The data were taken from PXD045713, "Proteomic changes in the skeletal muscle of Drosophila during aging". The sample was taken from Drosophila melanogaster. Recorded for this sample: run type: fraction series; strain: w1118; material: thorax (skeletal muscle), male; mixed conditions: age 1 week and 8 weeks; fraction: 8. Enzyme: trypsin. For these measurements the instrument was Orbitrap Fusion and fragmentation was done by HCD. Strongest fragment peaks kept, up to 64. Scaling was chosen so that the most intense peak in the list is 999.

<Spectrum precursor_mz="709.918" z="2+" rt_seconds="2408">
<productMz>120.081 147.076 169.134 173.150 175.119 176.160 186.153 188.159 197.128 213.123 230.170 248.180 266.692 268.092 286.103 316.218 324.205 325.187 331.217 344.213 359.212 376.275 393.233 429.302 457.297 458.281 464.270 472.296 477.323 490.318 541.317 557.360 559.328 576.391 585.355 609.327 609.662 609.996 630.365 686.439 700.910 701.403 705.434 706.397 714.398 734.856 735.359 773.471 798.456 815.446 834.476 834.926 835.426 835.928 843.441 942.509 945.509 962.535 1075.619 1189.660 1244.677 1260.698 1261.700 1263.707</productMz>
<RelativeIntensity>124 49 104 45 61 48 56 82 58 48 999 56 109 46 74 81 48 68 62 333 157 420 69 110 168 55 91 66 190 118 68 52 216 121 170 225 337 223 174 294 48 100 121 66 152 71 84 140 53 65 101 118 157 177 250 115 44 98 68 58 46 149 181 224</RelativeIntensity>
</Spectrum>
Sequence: (tmt)-NLQEEVTK(tmt)
Posterior probability: 0.99
Modified residues: a TMT 6/10/11-plex tag on the N-terminus and a TMT 6/10/11-plex tag on K8
Elemental formula: C56[13C]8H109N13[15N]2O20
Calculated monoisotopic mass: 1417.8182 Da
Bond coverage: 7 of 7
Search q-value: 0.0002
Organism: Drosophila melanogaster
Neutral mass: 1417.821 Da
Order taken from the database: none
Peak annotations: intact tag (230.170); a1 (316.218); b1 (344.213); y1 (376.275); a2 (429.302); b2 (457.297); y2 (477.323); a3 (557.360); y3 (576.391); b3 (585.355); p-H2O++ (700.910); p-NH3++ (701.403); y4 (705.434); b4 (714.398); a5 (815.446); y5 (834.476); b5 (843.441); b6 (942.509); y6-NH3 (945.509); y6 (962.535); y7 (1075.619)